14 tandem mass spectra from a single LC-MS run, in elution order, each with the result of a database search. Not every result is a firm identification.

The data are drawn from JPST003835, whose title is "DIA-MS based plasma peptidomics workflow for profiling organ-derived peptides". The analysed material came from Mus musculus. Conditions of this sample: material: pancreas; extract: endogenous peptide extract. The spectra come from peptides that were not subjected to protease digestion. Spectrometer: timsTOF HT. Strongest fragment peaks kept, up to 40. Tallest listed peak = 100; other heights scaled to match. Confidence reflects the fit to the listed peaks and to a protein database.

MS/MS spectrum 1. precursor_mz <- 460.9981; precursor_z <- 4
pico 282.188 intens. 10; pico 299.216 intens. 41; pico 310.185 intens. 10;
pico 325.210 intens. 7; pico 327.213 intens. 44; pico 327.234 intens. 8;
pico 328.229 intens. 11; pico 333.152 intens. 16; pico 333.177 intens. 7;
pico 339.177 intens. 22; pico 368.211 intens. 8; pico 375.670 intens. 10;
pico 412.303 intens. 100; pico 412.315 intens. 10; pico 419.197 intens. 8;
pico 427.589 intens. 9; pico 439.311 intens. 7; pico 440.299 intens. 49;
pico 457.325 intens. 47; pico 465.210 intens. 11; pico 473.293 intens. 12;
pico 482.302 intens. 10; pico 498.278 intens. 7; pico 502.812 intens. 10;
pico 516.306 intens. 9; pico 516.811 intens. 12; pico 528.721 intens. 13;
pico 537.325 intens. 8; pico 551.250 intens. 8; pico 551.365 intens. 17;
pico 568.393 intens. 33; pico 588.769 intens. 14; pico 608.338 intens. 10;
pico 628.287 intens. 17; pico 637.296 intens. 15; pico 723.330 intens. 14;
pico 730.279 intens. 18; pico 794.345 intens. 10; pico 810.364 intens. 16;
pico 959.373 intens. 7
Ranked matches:
1. RGIIKPGATHSNEFDAK - 90%
Precursor error: +2.3 ppm
Protein's organism: Mus musculus
Interpreted peaks: y3 = 333.177, y6 = 723.330, y7 = 810.364, y11++ = 588.769, y12++ = 637.296, b3 = 327.213, b4 = 440.299, b5 = 568.393, b10++ = 516.306, y8-H2O++ = 465.210, y10-H2O++ = 551.250, y12-H2O++ = 628.287, b3-NH3 = 310.185, b5-NH3 = 551.365, b12-NH3++ = 608.338, a3 = 299.216, a4 = 412.303

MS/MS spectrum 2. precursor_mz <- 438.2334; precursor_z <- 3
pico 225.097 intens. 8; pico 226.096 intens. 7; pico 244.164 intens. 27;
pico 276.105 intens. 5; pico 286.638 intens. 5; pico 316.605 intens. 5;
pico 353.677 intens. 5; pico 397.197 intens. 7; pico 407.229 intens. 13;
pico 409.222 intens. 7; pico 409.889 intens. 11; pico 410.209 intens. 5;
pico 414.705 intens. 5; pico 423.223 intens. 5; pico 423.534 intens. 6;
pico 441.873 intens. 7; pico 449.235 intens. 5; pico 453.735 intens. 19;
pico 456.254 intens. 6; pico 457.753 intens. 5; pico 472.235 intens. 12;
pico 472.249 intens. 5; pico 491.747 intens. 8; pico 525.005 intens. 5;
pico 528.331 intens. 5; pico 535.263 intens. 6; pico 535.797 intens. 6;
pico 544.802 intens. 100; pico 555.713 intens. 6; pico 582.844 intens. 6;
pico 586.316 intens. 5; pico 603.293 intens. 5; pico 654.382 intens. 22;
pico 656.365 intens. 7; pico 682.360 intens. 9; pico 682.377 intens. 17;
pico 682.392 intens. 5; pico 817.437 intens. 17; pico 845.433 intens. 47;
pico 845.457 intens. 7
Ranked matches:
1. SHPSRMPIYPK - 90%
Precursor error: +2.0 ppm
Protein's organism: Mus musculus
Interpreted peaks: y2 = 244.164, y3 = 407.229, y9++ = 544.802, y10+++ = 409.222, b2 = 225.097, b7++ = 397.197, b8++ = 453.735, b9++ = 535.263, y9-H2O++ = 535.797, internal-PSRM = 472.235

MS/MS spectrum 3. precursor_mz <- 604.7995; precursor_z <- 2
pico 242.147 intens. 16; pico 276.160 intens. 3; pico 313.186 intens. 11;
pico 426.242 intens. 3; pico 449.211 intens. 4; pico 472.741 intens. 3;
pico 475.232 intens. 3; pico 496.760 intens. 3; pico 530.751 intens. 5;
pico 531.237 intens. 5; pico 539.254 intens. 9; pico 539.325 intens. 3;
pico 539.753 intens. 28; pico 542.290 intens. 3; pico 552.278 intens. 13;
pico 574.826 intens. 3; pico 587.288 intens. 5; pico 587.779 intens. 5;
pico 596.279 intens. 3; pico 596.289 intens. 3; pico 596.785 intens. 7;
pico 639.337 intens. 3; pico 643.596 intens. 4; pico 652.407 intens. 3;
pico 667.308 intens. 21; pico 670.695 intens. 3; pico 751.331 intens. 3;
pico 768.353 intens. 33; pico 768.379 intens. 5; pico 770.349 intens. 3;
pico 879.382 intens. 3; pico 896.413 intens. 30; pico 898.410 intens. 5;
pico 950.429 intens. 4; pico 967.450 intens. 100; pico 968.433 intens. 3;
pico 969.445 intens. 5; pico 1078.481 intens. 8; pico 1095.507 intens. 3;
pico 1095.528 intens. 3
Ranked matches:
1. IQAQTDFETR - 99%
Precursor error: +0.9 ppm
Protein's organism: Mus musculus
Interpreted peaks: y4 = 552.278, y5 = 667.308, y6 = 768.353, y7 = 896.413, y8 = 967.450, y9 = 1095.507, b2 = 242.147, b3 = 313.186, b5 = 542.290, y6-NH3 = 751.331, y7-NH3 = 879.382, y8-NH3 = 950.429, y9-NH3 = 1078.481, y9-H2O++ = 539.254, parent-NH3++ = 596.289

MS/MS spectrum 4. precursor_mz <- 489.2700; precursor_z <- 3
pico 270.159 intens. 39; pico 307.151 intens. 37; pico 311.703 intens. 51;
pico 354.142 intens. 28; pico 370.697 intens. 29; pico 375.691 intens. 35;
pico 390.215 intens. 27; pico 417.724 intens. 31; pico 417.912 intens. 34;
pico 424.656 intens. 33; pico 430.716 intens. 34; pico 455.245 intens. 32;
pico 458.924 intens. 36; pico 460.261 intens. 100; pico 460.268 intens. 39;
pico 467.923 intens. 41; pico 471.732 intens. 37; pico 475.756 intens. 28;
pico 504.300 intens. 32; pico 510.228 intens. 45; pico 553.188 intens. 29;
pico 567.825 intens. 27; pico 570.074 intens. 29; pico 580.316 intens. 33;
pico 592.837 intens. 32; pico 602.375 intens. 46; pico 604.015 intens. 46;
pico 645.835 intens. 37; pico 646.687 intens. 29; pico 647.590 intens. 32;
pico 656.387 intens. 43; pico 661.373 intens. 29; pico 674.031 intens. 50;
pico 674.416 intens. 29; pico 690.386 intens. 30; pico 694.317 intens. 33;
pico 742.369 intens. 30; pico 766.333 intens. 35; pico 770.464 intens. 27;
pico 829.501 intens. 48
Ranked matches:
1. SPESHVGVAWRLK - 90%
Precursor error: +3.0 ppm
Protein's organism: Mus musculus
Interpreted peaks: y4 = 602.375, y7 = 829.501, y12+++ = 460.261, b7 = 694.317, y5-NH3 = 656.387, y10-H2O++ = 567.825

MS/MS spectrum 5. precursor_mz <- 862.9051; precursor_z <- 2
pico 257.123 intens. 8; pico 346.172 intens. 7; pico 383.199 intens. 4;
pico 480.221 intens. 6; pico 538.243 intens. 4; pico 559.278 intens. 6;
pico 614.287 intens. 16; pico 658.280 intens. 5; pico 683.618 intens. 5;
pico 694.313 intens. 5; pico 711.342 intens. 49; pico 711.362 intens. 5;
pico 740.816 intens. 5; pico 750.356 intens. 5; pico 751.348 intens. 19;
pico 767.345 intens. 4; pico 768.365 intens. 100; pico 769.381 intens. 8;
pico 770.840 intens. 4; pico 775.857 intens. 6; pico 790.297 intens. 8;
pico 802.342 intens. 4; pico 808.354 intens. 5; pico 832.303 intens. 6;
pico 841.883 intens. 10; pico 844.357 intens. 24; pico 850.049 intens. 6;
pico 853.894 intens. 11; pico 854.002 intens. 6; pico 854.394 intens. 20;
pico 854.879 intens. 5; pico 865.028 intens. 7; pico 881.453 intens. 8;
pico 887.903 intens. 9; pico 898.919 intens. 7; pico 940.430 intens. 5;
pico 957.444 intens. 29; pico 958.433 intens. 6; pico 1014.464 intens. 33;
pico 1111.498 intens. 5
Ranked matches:
1. GKDQNDWIGPPNNNGV - 90%
Precursor error: +2.5 ppm
Interpreted peaks: y6 = 614.287, y7 = 711.342, y8 = 768.365, y9 = 881.453, b6 = 658.280, b7 = 844.357, b8 = 957.444, b9 = 1014.464, b14++ = 775.857, y7-NH3 = 694.313, y8-NH3 = 751.348, b14-NH3++ = 767.345, parent-H2O++ = 853.894, parent-NH3++ = 854.394

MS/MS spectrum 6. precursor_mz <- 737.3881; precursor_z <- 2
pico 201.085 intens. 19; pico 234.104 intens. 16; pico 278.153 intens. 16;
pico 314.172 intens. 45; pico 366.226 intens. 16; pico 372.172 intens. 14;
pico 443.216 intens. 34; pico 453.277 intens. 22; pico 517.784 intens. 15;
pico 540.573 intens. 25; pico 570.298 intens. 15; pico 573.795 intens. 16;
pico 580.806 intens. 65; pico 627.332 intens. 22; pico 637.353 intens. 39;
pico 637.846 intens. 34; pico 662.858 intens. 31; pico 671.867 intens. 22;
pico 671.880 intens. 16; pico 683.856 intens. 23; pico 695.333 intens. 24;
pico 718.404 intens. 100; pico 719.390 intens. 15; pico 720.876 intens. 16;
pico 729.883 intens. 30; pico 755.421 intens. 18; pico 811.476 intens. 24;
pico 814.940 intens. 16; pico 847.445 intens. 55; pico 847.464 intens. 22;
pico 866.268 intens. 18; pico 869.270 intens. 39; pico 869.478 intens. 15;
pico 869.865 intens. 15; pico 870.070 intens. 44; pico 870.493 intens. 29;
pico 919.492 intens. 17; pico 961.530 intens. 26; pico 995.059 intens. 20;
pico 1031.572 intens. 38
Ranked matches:
1. AELEALEGRVQKM - 99%
Precursor error: -2.8 ppm
Protein's organism: Mus musculus
Interpreted peaks: y2 = 278.153, y6 = 718.404, y7 = 847.445, y9 = 1031.572, y10++ = 580.806, y11++ = 637.353, b2 = 201.085, b3 = 314.172, b4 = 443.216, b6 = 627.332, b12++ = 662.858

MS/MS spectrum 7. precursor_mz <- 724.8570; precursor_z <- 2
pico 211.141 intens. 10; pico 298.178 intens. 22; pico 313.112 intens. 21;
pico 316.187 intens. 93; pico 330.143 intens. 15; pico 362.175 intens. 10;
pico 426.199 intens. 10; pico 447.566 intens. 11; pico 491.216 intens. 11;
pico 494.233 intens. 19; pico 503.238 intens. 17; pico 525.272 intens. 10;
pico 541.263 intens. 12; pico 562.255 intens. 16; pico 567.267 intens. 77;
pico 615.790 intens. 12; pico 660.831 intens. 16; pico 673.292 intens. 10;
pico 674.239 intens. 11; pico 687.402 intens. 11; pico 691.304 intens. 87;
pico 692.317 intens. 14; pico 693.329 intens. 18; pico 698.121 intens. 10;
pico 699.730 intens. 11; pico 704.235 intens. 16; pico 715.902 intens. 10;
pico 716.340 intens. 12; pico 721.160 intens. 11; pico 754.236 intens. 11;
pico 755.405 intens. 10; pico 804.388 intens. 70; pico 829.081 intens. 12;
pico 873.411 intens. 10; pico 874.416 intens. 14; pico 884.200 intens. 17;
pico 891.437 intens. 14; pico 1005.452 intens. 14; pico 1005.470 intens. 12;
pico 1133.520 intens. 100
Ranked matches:
1. (pyro)-QIHEAEISNQPLS - 99%
Precursor error: +3.5 ppm
Protein's organism: Mus musculus
Interpreted peaks: y3 = 316.187, b3 = 362.175, b4 = 491.216, b5 = 562.255, b6 = 691.304, b7 = 804.388, b8 = 891.437, b9 = 1005.470, b9++ = 503.238, b10 = 1133.520, b10++ = 567.267, b11++ = 615.790, y3-H2O = 298.178, y5-NH3 = 541.263, y12-NH3++ = 660.831, b6-H2O = 673.292, b8-H2O = 873.411, b9-H2O++ = 494.233, parent-NH3++ = 716.340, internal-SNQ = 330.143

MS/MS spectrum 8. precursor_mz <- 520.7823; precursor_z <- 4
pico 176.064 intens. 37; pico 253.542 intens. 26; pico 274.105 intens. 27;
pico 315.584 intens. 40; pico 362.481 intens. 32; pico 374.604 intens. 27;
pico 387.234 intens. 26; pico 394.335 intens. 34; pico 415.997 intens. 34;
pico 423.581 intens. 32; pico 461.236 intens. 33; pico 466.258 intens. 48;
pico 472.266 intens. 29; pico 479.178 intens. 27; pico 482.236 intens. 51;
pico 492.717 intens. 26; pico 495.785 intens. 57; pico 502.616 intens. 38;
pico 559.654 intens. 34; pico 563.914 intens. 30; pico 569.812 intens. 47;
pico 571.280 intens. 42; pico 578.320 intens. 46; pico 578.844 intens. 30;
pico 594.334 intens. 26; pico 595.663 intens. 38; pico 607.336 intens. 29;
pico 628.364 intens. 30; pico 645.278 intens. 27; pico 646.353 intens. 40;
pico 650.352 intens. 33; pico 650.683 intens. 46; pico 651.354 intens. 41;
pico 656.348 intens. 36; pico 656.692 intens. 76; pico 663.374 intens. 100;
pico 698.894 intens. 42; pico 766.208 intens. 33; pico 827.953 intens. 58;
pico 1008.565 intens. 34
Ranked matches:
1. (ac)-AEGKAGGAAGLFAKQMQKKF - 90%
Precursor error: +3.2 ppm
Protein's organism: Mus musculus
Interpreted peaks: y8 = 1008.565, y9++ = 578.320, y10+++ = 423.581, y11++ = 663.374, y12++ = 698.894, y12+++ = 466.258, y17+++ = 594.334, y19+++ = 656.348, y9-NH3++ = 569.812

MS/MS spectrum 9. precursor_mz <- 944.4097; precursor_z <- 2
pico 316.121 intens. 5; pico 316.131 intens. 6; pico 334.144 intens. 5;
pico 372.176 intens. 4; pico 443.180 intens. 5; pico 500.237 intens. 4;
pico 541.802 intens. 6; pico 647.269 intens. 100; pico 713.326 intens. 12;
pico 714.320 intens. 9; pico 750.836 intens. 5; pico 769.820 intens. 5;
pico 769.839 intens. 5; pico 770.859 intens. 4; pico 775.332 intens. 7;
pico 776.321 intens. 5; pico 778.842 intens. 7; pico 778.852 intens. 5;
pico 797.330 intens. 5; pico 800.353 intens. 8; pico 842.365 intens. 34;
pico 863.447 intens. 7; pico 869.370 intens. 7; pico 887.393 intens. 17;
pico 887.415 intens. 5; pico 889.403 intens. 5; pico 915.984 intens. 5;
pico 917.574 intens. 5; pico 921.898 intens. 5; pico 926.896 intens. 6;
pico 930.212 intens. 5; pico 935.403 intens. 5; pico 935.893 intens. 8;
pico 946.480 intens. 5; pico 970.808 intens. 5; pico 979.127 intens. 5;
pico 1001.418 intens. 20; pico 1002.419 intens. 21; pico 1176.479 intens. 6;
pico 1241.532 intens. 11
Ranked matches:
1. VHDFDVSSPEQPSEEW - 90%
Precursor error: +4.7 ppm
Protein's organism: Mus musculus
Interpreted peaks: y2 = 334.144, y5 = 647.269, y6 = 775.332, y8 = 1001.418, b6 = 713.326, b7 = 800.353, b8 = 887.393, b11 = 1241.532, b15++ = 842.365, y2-H2O = 316.131, b8-H2O = 869.370, parent-H2O++ = 935.403, parent-NH3++ = 935.893, internal-PSEE = 443.180, y8 isotope = 1002.419

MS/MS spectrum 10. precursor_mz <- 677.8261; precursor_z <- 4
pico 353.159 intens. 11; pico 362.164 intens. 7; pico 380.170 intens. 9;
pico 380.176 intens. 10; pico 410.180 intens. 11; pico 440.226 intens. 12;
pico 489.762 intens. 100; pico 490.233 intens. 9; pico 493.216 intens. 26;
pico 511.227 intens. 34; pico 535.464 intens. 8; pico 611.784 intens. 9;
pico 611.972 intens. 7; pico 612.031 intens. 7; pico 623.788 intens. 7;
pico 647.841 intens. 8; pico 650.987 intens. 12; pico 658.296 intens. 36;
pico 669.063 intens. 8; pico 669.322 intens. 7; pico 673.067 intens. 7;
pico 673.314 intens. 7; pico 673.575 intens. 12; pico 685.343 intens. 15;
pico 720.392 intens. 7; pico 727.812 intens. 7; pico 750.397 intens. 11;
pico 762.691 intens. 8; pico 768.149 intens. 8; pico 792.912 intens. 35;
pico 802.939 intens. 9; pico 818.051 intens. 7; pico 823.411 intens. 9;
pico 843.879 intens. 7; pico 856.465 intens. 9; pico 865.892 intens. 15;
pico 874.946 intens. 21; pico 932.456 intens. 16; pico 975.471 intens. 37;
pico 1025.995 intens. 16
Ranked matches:
1. HSQGTFTSDYSKYLDSRRAQDFV - 90%
Precursor error: +4.7 ppm
Protein's organism: Mus musculus
Interpreted peaks: y3 = 380.176, y8++ = 489.762, y11++ = 685.343, y13++ = 792.912, y16++ = 975.471, y17++ = 1025.995, b3 = 353.159, b4 = 410.180, b5 = 511.227, b6 = 658.296, b15++ = 865.892, y4-H2O = 490.233, b5-H2O = 493.216, parent-H2O++++ = 673.314, parent-NH3++++ = 673.575

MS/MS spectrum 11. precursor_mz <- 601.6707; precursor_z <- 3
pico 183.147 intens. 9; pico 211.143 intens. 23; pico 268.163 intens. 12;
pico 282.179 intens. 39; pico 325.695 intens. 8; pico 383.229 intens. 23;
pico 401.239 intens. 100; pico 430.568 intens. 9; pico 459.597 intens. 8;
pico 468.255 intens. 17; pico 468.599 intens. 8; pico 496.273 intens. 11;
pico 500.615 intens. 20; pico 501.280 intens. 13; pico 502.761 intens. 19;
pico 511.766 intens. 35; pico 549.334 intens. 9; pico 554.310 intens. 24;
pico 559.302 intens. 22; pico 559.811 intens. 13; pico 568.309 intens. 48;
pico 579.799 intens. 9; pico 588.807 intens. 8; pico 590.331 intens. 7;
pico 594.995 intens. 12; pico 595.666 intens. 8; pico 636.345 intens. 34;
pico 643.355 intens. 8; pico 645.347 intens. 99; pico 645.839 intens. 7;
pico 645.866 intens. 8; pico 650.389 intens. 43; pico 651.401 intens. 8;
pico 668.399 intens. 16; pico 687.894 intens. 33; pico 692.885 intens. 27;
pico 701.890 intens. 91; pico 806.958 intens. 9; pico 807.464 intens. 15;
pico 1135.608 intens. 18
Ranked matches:
1. HLKEAGALDSLPGIPLAT - 90%
Precursor error: -2.0 ppm
Protein's organism: Mus musculus
Interpreted peaks: y4 = 401.239, y7 = 668.399, b6 = 636.345, b9++ = 468.255, b10++ = 511.766, b11 = 1135.608, b11++ = 568.309, b13++ = 645.347, b14++ = 701.890, b16++ = 806.958, y4-H2O = 383.229, y7-H2O = 650.389, b10-H2O++ = 502.761, b11-H2O++ = 559.302, b14-H2O++ = 692.885, parent-H2O+++ = 595.666, internal-LP = 211.143, b16++ isotope = 807.464

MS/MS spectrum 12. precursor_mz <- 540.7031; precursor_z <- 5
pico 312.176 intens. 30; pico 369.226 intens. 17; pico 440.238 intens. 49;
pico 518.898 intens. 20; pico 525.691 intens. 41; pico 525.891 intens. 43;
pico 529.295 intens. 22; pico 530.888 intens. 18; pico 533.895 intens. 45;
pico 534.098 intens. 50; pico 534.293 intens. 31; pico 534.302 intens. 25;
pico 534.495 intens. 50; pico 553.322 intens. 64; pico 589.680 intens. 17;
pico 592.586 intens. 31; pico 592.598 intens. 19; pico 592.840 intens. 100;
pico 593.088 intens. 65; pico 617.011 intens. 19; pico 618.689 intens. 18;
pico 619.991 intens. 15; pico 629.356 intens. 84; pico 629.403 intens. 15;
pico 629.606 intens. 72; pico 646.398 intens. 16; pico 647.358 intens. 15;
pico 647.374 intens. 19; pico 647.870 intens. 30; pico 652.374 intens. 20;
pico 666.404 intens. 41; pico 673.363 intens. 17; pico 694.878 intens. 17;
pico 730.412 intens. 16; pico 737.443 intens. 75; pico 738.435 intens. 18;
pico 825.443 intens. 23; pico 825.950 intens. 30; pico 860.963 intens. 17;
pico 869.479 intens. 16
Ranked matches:
1. NAFGRLSTSIRELQNFKALLQHR - 60%
2. anything else - 40%
Interpreted peaks: y2 = 312.176, y3 = 440.238, y4 = 553.322, y5 = 666.404, y6 = 737.443, y6++ = 369.226

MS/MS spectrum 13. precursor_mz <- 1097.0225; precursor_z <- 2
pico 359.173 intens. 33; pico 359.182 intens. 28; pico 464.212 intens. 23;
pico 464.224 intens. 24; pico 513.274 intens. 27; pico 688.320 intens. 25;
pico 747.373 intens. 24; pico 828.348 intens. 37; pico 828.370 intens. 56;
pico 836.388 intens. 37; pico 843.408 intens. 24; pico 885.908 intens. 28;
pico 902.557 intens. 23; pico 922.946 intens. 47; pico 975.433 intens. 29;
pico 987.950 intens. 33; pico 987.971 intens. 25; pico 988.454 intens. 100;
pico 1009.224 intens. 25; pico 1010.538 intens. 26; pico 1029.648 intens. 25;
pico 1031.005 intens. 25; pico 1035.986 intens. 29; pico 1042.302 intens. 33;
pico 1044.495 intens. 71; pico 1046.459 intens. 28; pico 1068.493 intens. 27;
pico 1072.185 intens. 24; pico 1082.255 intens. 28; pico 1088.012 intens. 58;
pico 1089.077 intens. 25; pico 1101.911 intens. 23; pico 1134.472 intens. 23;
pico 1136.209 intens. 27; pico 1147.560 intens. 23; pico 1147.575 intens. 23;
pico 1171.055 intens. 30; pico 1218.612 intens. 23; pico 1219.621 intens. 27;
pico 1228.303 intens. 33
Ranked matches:
1. QDLGVHDAPTIAFGGSYGGMLS - 90%
Precursor error: +4.4 ppm
Protein's organism: Mus musculus
Interpreted peaks: y5 = 464.212, y9 = 828.348, y10 = 975.433, y11 = 1046.459, b5 = 513.274, b8 = 836.388, b11 = 1147.575, b12 = 1218.612, b20++ = 987.950, b21++ = 1044.495, b21-NH3++ = 1035.986, parent-H2O++ = 1088.012, internal-GGML = 359.173, b12 isotope = 1219.621

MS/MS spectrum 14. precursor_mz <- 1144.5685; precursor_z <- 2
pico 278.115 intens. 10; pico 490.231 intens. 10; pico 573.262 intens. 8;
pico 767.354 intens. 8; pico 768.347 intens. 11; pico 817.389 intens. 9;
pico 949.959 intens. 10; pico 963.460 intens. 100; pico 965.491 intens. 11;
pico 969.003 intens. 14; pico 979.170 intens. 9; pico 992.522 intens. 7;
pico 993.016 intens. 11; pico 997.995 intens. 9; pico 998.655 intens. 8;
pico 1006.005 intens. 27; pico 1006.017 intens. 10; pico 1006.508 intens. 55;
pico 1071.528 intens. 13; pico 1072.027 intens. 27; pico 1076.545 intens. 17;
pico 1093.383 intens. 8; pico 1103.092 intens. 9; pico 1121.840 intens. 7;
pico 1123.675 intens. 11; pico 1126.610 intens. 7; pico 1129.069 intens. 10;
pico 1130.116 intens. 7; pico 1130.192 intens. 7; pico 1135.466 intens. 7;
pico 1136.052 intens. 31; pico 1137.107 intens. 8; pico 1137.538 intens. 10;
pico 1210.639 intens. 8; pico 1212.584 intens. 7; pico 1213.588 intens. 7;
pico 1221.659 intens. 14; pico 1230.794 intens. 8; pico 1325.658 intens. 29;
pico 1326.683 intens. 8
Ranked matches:
1. MGYPHISVNNVLPVFDNLMQ - 90%
Precursor error: +4.2 ppm
Interpreted peaks: y2 = 278.115, y8 = 963.460, y9 = 1076.545, y17++ = 969.003, b11 = 1212.584, b12 = 1325.658, b18++ = 1006.005, b19++ = 1071.528, b7-H2O = 768.347, parent-NH3++ = 1136.052, internal-FDNL = 490.231, b18++ isotope = 1006.508, b19++ isotope = 1072.027, b11 isotope = 1213.588